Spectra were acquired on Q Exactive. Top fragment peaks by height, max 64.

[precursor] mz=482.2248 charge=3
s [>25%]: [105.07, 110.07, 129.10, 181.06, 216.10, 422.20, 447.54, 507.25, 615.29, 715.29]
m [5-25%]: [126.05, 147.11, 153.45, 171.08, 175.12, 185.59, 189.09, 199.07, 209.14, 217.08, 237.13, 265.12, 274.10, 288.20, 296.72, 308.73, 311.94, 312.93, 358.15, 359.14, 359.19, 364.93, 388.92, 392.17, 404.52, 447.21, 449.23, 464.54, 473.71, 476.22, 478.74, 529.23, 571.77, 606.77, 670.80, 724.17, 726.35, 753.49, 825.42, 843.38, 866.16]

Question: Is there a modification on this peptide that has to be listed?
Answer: Yes. To be listed: carbamidomethylation on C12.

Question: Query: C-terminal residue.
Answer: Arginine (R).

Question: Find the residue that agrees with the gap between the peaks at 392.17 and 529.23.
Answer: With a residue mass of 137.06, histidine (H) matches the gap of 137.06.

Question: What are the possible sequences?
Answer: SQSEGLKGEHGC[+57.0215]R (secure, 99%)

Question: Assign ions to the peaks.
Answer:
615.29,y(11) 2+
507.25,y(9) 2+
216.10,b(2)
715.29,y(6)
110.07,immonium H
422.20,y(7) 2+
843.38,y(7)
199.07,b(2)-NH3
670.80,y(12)-NH3 2+
265.12,y(4) 2+
274.10,int. SEG
392.17,y(3)
529.23,y(4)
571.77,y(10) 2+
175.12,y(1)
358.15,y(6) 2+
217.08,int. SE
606.77,y(11)-NH3 2+
478.74,y(8) 2+
189.09,int. SE-CO
476.22,prec-H2O 3+

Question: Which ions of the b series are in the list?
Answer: b2.

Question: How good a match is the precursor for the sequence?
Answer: The computed m/z is 482.2248; the error is therefore +0.1 ppm.